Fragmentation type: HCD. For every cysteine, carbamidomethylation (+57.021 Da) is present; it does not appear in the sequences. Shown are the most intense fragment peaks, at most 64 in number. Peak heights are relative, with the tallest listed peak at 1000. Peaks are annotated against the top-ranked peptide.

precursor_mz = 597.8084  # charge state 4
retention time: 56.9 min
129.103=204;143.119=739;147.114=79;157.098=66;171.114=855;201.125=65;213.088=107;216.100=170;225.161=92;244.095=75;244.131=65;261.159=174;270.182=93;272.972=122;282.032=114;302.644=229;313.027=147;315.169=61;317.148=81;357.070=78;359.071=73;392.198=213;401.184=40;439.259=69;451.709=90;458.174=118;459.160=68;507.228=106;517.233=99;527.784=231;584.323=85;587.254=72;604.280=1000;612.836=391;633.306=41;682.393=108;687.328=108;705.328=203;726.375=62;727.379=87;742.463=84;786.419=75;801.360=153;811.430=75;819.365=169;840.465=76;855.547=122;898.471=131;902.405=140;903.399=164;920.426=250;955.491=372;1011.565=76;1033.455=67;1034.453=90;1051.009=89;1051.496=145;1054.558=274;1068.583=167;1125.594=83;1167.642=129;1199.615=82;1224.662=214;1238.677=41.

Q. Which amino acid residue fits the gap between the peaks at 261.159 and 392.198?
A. The observed gap, 131.039, agrees with the residue mass of methionine (M), 131.040.

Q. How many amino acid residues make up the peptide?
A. The peptide is 22 residues long.

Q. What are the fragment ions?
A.
- y1 +K, 147.114
- y2 +N, 261.159
- y3 +M, 392.198
- y4 +D, 507.228
- y5 +P, 604.280
- y5++, 302.644
- y6 +T, 705.328
- y7 +N, 819.365
- y8 +T, 920.426
- b2 +VA, 171.114
- b3 +V, 270.182
- b8, 786.419
- b12, 1224.662
- b12++, 612.836
- y1-H2O, 129.103
- y2-NH3, 244.131
- y5-NH3, 587.254
- y7-H2O, 801.360
- y7-H2O++, 401.184
- y8-H2O, 902.405
- y8-NH3, 903.399
- y8-H2O++, 451.709
- y9-H2O, 1033.455
- y9-H2O++, 517.233
- y19-H2O++, 1051.009
- y19-NH3++, 1051.496
- a2, 143.119
- int. VG, 157.098
- int. PD, 213.088
- int. TN, 216.100
- int. AVGS, 315.169
- int. TNT, 317.148
- int. PLID, 439.259
- int. PDMN, 458.174

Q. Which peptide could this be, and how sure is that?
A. VAVGSESRPLIDLMTNTPDMNK
Reliability: 0.99

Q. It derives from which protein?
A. G2 and S phase-expressed protein 1 (GTSE1, Q9NYZ3), residues 680 to 701.

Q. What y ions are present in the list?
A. y1, y2, y3, y4, y5, y6, y7 and y8.

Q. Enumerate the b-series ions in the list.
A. b2, b3, b8 and b12.